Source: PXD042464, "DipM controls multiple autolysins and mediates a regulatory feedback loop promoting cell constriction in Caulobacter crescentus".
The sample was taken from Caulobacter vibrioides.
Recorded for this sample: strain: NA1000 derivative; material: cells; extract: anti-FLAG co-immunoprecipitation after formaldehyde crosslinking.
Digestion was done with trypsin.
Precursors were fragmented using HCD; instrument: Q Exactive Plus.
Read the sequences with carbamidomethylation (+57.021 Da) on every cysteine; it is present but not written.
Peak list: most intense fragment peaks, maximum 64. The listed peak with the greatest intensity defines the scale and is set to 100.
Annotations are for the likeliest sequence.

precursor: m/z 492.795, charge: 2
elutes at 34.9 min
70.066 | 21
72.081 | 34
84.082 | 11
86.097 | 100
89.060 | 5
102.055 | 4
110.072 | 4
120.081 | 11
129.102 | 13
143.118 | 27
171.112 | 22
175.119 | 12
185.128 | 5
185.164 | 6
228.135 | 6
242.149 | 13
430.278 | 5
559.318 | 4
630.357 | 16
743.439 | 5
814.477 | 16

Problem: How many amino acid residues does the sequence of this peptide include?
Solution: 10 residues long.

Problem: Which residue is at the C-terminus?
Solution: Arginine [R].

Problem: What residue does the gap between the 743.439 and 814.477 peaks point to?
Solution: A gap of 71.038 fits alanine (A), residue mass 71.037.

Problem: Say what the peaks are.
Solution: y(1)+ at 175.119 | y(4)+ at 430.278 | y(5)+ at 559.318 | y(6)+ at 630.357 | y(7)+ at 743.439 | y(8)+ at 814.477 | b(2)+ at 171.112 | b(3)+ at 242.149 | a(2)+ at 143.118 | AL internal at 185.128 | Imm-V at 72.081 | Imm-L/I at 86.097 | Imm-E at 102.055

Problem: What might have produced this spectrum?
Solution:
1) AVALAEIAAR 0.99

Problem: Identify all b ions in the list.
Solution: b2 and b3.